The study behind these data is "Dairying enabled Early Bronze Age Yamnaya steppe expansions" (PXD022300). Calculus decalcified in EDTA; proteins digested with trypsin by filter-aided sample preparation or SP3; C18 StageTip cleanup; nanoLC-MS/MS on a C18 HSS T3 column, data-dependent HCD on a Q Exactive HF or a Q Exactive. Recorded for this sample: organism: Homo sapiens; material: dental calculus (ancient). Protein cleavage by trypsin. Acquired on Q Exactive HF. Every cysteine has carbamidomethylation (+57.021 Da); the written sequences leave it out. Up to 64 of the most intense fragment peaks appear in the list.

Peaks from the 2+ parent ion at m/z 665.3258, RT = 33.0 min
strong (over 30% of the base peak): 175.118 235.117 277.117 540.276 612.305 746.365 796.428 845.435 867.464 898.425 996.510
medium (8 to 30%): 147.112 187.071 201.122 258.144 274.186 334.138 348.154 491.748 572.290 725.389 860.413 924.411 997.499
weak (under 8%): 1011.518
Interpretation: DAFEAALAHEQK
Probability: 0.99
Elemental formula: C58H88N16O20 | Bonds covered: 7 of 11 | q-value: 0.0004 | Precursor neutral mass: 1328.637 Da | Order taken from the database: D1-A2, A8-Q11
Fragment ions:
m/z 867.464: y(8)
m/z 796.428: y(7)
m/z 612.305: y(5)
m/z 996.510: y(9)
m/z 334.138: b(3)
m/z 147.112: y(1)
m/z 572.290: y(10)^2+
m/z 348.154: int(AFE)
m/z 725.389: y(6)
m/z 187.071: b(2)
m/z 258.144: y(2)-17